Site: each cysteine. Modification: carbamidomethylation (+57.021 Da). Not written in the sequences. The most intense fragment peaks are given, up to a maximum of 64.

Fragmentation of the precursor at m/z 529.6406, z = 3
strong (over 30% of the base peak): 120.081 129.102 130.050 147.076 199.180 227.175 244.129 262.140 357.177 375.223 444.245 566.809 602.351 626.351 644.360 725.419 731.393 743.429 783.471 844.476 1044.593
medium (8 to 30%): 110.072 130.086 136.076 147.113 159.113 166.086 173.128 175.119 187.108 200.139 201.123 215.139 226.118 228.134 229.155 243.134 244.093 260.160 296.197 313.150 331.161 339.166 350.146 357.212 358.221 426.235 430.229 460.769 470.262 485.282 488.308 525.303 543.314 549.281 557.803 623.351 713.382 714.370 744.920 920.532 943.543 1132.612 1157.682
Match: VSDKITVIENLLDK
Estimated probability: 0.99
PTMs: none; Elemental formula: C70H123N17O24; Error: +4.6 ppm; Matched intensity: 70%; Bonds covered: 11 of 13; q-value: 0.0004; Protein: Phosphoglycerate kinase (pgk, L7VTZ3); Measured neutral mass: 1585.900 Da; Stretches of unproven order: V1-S2, D3-K4
Fragment matches:
- y(1), 147.113
- y(2), 262.140
- y(3), 375.223
- y(4), 488.308
- y(5), 602.351
- y(6), 731.393
- y(7), 844.476
- y(8), 943.543
- y(9), 1044.593
- y(10), 1157.682
- b(2), 187.108
- b(4), 430.229
- b(5), 543.314
- b(6), 644.360
- b(7), 743.429
- y(1)-H2O, 129.102
- y(1)-NH3, 130.086
- y(2)-H2O, 244.129
- y(3)-H2O, 357.212
- y(6)-H2O, 713.382
- y(6)-NH3, 714.370
- b(5)-H2O, 525.303
- b(6)-H2O, 626.351
- b(7)-H2O, 725.419
- a(2), 159.113
- internal-TV-CO, 173.128
- internal-LL-CO, 199.180
- internal-NL-CO, 200.139
- internal-TV, 201.123
- internal-IT, 215.139
- internal-LL, 227.175
- internal-NL, 228.134
- internal-IE, 243.134
- internal-EN, 244.093
- internal-SDK-H2O, 313.150
- internal-SDK, 331.161
- internal-IEN-H2O, 339.166
- internal-IEN, 357.177
- internal-SDKI, 444.245
- internal-IENL, 470.262

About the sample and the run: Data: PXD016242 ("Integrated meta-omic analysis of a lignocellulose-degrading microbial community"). Experimental condition: organism: SEM1b microbial consortium (Ruminiclostridium thermocellum, Coprothermobacter proteolyticus, Methanothermobacter thermautotrophicus and others); material: cells from culture; medium: spruce cellulose medium; time: 38 h. Enzymatic digestion was performed using trypsin. Fragment spectra were generated by HCD and measured on Q Exactive.